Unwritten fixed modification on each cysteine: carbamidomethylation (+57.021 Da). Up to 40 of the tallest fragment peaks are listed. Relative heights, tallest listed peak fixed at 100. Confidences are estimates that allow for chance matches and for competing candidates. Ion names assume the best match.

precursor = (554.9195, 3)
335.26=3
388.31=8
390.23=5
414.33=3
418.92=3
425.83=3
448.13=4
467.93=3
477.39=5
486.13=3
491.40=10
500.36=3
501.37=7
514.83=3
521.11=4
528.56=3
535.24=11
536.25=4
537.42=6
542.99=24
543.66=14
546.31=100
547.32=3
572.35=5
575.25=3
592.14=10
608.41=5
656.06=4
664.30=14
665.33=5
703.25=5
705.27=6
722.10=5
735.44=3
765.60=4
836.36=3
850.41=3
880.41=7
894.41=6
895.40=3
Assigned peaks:
335.26 → y2 +CR
448.13 → y3 +L
535.24 → y4 +S
664.30 → y5 +E
414.33 → y6²⁺ +Y
735.44 → b6
836.36 → b7 +T
418.92 → b7²⁺
500.36 → b8²⁺ +Y
608.41 → b10²⁺ +ES
491.40 → b8-H2O²⁺
536.25 → y4+i
665.33 → y5+i
Putative IDs:
1. KSDEFQTYESLCR [0.99]
Theoretical neutral mass: 1661.7355 Da
Mass error: +0.7 ppm
Bonds covered: 6 of 12
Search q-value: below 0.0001
Precursor neutral mass: 1661.737 Da

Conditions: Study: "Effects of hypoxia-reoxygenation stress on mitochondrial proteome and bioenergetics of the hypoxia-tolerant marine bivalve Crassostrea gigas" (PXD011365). Sample: Magallana gigas. Sample details: material: gill mitochondria; extract: phosphoprotein-enriched mitochondrial proteins. Proteins were proteolysed with trypsin. Fragment masses are of low resolution, good to about 0.5 m/z.